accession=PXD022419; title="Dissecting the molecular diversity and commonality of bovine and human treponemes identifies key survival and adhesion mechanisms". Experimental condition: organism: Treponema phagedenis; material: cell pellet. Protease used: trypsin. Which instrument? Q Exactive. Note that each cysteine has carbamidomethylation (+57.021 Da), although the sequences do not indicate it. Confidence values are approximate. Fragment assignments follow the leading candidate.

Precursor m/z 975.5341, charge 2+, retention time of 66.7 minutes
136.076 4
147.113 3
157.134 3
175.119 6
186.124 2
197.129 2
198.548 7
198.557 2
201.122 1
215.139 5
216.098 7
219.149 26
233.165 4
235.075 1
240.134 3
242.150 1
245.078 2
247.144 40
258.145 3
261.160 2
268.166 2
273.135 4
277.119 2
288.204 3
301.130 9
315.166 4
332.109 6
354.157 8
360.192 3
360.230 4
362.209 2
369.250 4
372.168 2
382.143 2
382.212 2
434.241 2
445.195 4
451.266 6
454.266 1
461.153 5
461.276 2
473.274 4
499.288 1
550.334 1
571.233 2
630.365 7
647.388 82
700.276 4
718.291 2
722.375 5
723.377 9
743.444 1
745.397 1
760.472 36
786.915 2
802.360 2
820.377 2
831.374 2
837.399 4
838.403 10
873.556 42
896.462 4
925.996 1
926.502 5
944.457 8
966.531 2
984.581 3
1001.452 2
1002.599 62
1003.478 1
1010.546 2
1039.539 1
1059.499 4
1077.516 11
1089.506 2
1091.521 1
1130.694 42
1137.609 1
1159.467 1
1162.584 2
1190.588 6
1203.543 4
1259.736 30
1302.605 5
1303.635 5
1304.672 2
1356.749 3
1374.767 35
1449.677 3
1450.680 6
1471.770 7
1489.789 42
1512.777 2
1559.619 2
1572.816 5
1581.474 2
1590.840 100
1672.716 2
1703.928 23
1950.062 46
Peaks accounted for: y1 +R = 175.12, y2 +L = 288.20, y3 +Y = 451.27, y4 +V = 550.33, y5 +P = 647.39, y6 +L = 760.47, y7 +L = 873.56, y8 +E = 1002.60, y9 +K = 1130.69, y10 +E = 1259.74, y11 +D = 1374.77, y12 +D = 1489.79, y12²⁺ = 745.40, y13 +T = 1590.84, y14 +I = 1703.93, y15²⁺ +F = 926.00, b2 +VF = 247.14, b3 +I = 360.23, b4 +T = 461.28, b7 +DDE = 820.38, b9 +KE = 1077.52, b10 +L = 1190.59, y3-NH3 = 434.24, y6-NH3 = 743.44, y8-H2O = 984.58, y11-H2O = 1356.75, y12-H2O = 1471.77, y13-H2O = 1572.82, y13-H2O²⁺ = 786.92, b7-H2O = 802.36, b9-H2O = 1059.50, a2 = 219.15, precursor-H2O²⁺ = 966.53, precursor = 1950.06, int(PV) = 197.13, int(IT) = 215.14, int(FI-CO) = 233.17, int(EK-H2O) = 240.13, int(DE) = 245.08, int(EK) = 258.15, int(FI) = 261.16, int(TDD) = 332.11, int(PVY) = 360.19, int(FIT) = 362.21, int(ITDD) = 445.20, int(TDDE) = 461.15, int(LPVY) = 473.27, Y immonium = 136.08
Top candidate: VFITDDEKELLPVYLR 99%
Mods: none; Molecular formula: C91H144N20O27; Error: +1.4 ppm; Matched intensity: 80%; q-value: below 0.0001; From protein: Chaperone protein HtpG (htpG, A0AAE6M825); Location: 316-331; Order taken from the database: none